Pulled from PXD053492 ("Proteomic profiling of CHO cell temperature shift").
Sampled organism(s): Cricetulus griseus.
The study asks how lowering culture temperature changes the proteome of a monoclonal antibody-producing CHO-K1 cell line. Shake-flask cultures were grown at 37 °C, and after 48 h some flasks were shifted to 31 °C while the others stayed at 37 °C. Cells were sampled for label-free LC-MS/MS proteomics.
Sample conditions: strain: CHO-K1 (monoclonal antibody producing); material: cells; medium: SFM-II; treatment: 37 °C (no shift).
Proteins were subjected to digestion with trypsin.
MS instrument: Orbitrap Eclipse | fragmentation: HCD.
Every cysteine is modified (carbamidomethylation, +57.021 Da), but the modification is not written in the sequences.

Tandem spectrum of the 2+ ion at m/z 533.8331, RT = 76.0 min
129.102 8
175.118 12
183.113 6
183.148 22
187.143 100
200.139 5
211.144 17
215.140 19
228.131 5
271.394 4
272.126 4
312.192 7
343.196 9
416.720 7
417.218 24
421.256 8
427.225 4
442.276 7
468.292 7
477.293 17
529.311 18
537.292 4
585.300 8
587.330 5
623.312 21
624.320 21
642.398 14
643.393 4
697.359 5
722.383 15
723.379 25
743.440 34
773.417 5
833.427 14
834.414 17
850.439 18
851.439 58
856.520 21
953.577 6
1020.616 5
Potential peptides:
1) LPLTISPVAR (confidence 99%)
Molecular formula: C49H87N13O13
Theoretical neutral mass: 1065.6546 Da
Precursor error: -2.8 ppm
Explained intensity: 30%
Cleavages seen: 7 of 9
Source protein: Tubulin tyrosine ligase-like family, member 12 (Ttll12, G3HXU0)
Residues: 301-310
Observed mass: 1065.652 Da
Stretches of unproven order: P7-A9
Explained peaks: 743.440 = y7 | 183.148 = a2 | 856.520 = y8 | 529.311 = y5 | 211.144 = b2 | 477.293 = y9^2 | 642.398 = y6 | 175.118 = y1 | 442.276 = y4 | 468.292 = y9-H2O^2 | 312.192 = internal PLT | 953.577 = y9